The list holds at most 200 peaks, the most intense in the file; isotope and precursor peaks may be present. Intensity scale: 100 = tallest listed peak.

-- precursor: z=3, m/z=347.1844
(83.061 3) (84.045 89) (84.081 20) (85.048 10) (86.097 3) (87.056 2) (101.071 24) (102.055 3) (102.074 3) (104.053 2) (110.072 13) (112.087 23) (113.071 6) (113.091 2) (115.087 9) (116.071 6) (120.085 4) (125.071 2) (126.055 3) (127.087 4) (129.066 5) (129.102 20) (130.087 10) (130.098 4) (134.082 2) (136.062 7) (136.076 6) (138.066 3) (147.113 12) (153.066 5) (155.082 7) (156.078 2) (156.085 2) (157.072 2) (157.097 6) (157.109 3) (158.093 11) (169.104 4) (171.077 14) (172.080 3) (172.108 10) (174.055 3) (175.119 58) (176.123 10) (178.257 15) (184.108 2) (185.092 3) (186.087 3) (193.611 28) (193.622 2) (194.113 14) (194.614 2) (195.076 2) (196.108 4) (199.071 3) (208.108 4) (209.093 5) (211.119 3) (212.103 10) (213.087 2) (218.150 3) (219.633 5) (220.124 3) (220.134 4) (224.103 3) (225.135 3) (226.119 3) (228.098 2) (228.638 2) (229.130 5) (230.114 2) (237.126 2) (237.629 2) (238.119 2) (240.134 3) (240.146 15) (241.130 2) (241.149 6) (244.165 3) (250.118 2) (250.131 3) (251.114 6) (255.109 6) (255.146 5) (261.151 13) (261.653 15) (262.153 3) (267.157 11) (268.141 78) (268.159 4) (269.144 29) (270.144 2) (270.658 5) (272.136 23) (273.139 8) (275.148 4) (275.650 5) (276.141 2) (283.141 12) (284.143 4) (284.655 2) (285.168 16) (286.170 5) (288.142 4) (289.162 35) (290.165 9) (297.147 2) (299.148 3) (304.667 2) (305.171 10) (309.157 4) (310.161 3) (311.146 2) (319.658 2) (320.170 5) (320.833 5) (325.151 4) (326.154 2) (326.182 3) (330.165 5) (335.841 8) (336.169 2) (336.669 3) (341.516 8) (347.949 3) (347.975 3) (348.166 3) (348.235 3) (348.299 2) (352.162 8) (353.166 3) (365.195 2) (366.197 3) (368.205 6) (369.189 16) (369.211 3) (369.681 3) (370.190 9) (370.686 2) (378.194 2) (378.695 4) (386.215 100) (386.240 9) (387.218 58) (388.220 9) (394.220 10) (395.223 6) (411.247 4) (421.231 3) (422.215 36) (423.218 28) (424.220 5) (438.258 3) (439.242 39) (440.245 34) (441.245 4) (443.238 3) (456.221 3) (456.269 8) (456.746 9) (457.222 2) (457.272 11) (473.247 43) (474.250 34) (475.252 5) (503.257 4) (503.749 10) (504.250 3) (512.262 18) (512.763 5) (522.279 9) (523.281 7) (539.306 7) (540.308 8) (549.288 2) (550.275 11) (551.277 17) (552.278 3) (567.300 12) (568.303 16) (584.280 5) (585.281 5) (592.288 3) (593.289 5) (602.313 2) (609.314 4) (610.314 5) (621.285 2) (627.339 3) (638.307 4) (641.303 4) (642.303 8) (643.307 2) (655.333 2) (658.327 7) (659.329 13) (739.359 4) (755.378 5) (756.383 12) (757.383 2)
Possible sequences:
#1 GAPRGAGPGGSR [0.95]
Elemental formula: C41H70N18O14
Calculated mass: 1038.5319 Da
Precursor mass error: -0.5 ppm
Bond coverage: 6 of 11
From protein: RNA binding motif protein, X-linked-like-1 (RBMXL1, Q96E39)
Location: 369-380
Species: Homo sapiens
Residues the ladder does not order: G1-A2, A6-G7, P8-S11
Peak assignments:
101.071: a2
102.074: a2 isotope
112.087: imm R-NH3
113.091: imm R-NH3 isotope
129.066: b2
157.109: y1-H2O
158.093: y1-NH3
175.119: y1
176.123: y1 isotope
186.087: internal GAG
208.108: b3-H2O
211.119: b5-H2O 2+
212.103: internal GPG
220.124: b5 2+
226.119: b3
237.126: y5 2+
275.148: b7-H2O 2+
283.141: internal GAGP
284.143: internal GAGP isotope
285.168: internal RGA
286.170: internal RGA isotope
365.195: b4-NH3
411.247: a5
421.231: b5-H2O
422.215: b5-NH3
439.242: b5
456.221: y5-NH3
473.247: y5
512.262: y6-H2O
539.306: a7
549.288: b7-H2O
550.275: b7-NH3
567.300: b7
584.280: y7-NH3
641.303: y8-NH3
658.327: y8

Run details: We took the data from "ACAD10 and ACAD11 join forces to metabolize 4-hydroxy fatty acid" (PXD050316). Derived from Homo sapiens. Sample details: material: cell lysate affinity pull-down; extract: anti-HA pull-down. Protease used: trypsin. The spectra come from Orbitrap Fusion Lumos, and fragmentation was by HCD.